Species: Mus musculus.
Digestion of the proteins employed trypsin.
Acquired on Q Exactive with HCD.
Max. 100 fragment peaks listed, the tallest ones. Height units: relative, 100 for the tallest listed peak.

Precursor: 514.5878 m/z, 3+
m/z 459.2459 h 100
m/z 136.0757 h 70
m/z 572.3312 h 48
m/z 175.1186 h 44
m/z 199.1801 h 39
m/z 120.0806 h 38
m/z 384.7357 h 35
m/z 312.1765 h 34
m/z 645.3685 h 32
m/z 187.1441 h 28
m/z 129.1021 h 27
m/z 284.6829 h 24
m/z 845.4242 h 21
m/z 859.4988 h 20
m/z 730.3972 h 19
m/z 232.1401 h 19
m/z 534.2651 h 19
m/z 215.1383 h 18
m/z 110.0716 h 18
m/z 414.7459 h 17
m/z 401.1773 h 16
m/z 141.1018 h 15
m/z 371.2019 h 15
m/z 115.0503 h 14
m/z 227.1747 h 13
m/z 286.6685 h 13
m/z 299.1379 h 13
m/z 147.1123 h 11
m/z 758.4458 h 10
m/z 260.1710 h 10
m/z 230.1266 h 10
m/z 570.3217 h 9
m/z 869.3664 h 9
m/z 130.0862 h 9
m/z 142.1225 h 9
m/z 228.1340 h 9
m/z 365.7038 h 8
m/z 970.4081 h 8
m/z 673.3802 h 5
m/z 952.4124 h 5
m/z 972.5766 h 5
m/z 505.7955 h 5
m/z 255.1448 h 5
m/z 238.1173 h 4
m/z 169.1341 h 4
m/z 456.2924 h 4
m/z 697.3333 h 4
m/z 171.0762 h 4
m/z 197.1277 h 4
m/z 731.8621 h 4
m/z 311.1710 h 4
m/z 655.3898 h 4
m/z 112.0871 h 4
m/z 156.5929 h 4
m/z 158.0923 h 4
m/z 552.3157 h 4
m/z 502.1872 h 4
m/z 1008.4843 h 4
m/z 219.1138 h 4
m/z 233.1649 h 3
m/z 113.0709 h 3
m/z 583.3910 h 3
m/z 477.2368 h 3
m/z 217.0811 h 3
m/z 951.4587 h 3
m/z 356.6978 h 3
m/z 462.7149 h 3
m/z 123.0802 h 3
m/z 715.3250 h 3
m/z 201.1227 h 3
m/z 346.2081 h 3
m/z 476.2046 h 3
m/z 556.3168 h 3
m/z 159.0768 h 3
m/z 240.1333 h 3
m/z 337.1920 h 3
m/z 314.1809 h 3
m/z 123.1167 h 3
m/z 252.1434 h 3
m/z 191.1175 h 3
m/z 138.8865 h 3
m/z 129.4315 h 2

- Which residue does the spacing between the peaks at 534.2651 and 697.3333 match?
  Taking the difference yields 163.0682, in agreement with tyrosine (Y), residue mass 163.0633.

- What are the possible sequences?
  {"K[+114.0429]QYYDGTIFHR": "99%"}

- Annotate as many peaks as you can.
  175.1186 [y1], 312.1765 [y2], 156.5929 [y2 2+], 459.2459 [y3], 230.1266 [y3 2+], 572.3312 [y4], 286.6685 [y4 2+], 673.3802 [y5], 337.1920 [y5 2+], 730.3972 [y6], 365.7038 [y6 2+], 845.4242 [y7], 1008.4843 [y8], 371.2019 [b2], 534.2651 [b3], 697.3333 [b4], 869.3664 [b6], 970.4081 [b7], 158.0923 [y1-NH3], 356.6978 [y6-H2O 2+], 952.4124 [b7-H2O], 159.0768 [int(GT)], 187.1441 [int(TI-CO)], 197.1277 [int(TI-H2O)], 215.1383 [int(TI)], 110.0716 [immonium H], 112.0871 [immonium R-NH3], 120.0806 [immonium F], 136.0757 [immonium Y]

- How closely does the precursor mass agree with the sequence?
  The mass error is -0.5 ppm, as the calculated m/z is 514.5880.

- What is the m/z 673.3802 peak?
  m/z 673.3802 is due to y5, that is, the last 5 residues (TIFHR), charge 1+.

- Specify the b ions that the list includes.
  b2, b3, b4, b6 and b7.

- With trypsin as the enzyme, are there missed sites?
  No missed sites.